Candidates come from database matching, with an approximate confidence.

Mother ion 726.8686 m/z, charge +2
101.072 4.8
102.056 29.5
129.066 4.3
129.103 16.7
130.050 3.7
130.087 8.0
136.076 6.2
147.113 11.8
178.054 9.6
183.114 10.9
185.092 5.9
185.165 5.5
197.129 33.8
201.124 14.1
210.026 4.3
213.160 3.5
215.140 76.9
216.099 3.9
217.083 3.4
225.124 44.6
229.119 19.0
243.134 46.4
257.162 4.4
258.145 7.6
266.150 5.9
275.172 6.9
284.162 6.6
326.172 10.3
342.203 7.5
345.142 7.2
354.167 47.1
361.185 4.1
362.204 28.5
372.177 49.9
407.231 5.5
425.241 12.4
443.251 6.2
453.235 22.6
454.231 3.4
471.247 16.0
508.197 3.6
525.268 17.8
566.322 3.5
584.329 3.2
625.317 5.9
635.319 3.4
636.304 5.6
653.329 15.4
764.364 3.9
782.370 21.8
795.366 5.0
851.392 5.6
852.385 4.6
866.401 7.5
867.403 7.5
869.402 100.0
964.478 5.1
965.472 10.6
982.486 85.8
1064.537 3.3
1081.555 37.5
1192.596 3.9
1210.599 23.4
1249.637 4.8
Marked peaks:
y(1) +K: 147.113
y(2) +Q: 275.172
y(3) +S: 362.204
y(4) +Y: 525.268
y(5) +Q: 653.329
y(6) +E: 782.370
y(7) +S: 869.402
y(8) +L: 982.486
y(9) +V: 1081.555
y(10) +E: 1210.599
b(2) +EL: 243.134
b(3) +E: 372.177
b(4) +V: 471.247
b(5) +L: 584.329
y(1)-H2O: 129.103
y(1)-NH3: 130.087
y(2)-H2O: 257.162
y(2)-NH3: 258.145
y(5)-H2O: 635.319
y(5)-NH3: 636.304
y(6)-H2O: 764.364
y(7)-H2O: 851.392
y(8)-H2O: 964.478
y(9)-NH3: 1064.537
y(10)-H2O: 1192.596
b(2)-H2O: 225.124
b(3)-H2O: 354.167
b(4)-H2O: 453.235
b(5)-H2O: 566.322
a(1): 102.056
a(2): 215.140
a(4): 443.251
internal LS-H2O: 183.114
internal VL-CO: 185.165
internal LS: 201.124
internal VL: 213.160
internal SQ: 216.099
internal SE: 217.083
internal EV: 229.119
internal LEV: 342.203
internal SEQ: 345.142
imm(Q): 101.072
imm(Y): 136.076
Sequence: ELEVLSEQYSQK - 80%; alternatively ELQ[Deamidated]VLSEQYSQK - 10%
Measured neutral mass: 1451.723 Da

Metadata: The sample under study is from Homo sapiens. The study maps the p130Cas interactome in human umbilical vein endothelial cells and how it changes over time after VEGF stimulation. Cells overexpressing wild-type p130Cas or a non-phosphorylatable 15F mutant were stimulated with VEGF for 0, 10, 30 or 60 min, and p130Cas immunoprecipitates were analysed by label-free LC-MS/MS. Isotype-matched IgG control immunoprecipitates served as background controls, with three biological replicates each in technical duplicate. The sample: strain: HUVEC; material: endothelial cell lysate immunoprecipitate; treatment: untreated; time: 0 min; extract: control IP (mouse IgG); method: nanoLC-MS/MS Q Exactive, label-free DDA. Enzyme: trypsin. Fragmentation was done with HCD.